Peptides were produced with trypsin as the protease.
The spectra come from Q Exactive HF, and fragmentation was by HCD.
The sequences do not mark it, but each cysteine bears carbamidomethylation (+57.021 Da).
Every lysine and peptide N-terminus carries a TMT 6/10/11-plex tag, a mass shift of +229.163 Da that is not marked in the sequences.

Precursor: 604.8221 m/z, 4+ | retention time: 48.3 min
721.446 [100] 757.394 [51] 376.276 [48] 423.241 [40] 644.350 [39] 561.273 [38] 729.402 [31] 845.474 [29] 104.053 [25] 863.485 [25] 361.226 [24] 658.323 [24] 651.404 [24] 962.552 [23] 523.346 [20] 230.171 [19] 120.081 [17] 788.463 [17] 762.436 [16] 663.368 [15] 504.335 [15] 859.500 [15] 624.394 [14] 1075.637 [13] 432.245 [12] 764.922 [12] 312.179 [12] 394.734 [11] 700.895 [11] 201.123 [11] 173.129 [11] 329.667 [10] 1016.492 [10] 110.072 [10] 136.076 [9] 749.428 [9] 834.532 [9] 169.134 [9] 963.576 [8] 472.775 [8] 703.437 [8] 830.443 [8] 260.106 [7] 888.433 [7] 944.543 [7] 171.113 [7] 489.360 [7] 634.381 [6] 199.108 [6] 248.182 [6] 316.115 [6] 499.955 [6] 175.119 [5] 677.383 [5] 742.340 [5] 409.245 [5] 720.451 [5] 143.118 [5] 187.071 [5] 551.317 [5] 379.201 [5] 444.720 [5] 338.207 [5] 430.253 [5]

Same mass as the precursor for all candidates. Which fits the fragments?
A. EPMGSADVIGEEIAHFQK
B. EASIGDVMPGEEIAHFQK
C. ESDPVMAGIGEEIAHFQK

Which one? C, ESDPVMAGIGEEIAHFQK. The b and y ions that match come to 11 for A, 9 for B and 18 for C.

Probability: 99%
Assigned peaks: 376.276 -> y1, 504.335 -> y2, 651.404 -> y3, 788.463 -> y4, 394.734 -> y4^2, 859.500 -> y5, 430.253 -> y5^2, 551.317 -> y7^2, 644.350 -> y9^2, 700.895 -> y10^2, 729.402 -> y11^2, 764.922 -> y12^2, 830.443 -> y13^2, 561.273 -> b3, 658.323 -> b4, 757.394 -> b5, 888.433 -> b6, 1016.492 -> b8, 634.381 -> y3-17, 143.118 -> internal GI-28, 171.113 -> internal GI, 187.071 -> internal GE, 260.106 -> internal MAG, 316.115 -> internal GEE, 104.053 -> immonium M, 110.072 -> immonium H, 120.081 -> immonium F, 230.171 -> intact tag